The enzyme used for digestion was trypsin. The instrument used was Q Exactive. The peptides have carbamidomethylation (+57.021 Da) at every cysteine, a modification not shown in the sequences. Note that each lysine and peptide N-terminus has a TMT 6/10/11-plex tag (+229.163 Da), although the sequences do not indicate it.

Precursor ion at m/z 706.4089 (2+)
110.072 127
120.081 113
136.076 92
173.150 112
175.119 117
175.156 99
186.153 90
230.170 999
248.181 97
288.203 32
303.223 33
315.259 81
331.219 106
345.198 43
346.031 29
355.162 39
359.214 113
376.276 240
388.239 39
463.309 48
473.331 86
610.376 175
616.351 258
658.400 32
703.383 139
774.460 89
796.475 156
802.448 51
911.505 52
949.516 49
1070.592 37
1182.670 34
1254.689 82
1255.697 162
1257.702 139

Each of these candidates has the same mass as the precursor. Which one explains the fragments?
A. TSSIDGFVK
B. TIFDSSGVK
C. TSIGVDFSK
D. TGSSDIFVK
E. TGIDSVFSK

TGIDSVFSK, labeled E. Number of matched b and y ions: 2 for A, 2 for B, 6 for C, 3 for D and 11 for E.

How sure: 0.99
What each peak is:
* 230.170 = intact tag
* 616.351 = b(4)
* 376.276 = y(1)
* 610.376 = y(3)
* 796.475 = y(5)
* 703.383 = b(5)
* 120.081 = imm(F)
* 331.219 = b(1)
* 774.460 = a(6)
* 473.331 = a(3)
* 911.505 = y(6)
* 802.448 = b(6)
* 949.516 = b(7)
* 463.309 = y(2)
* 388.239 = b(2)
* 303.223 = a(1)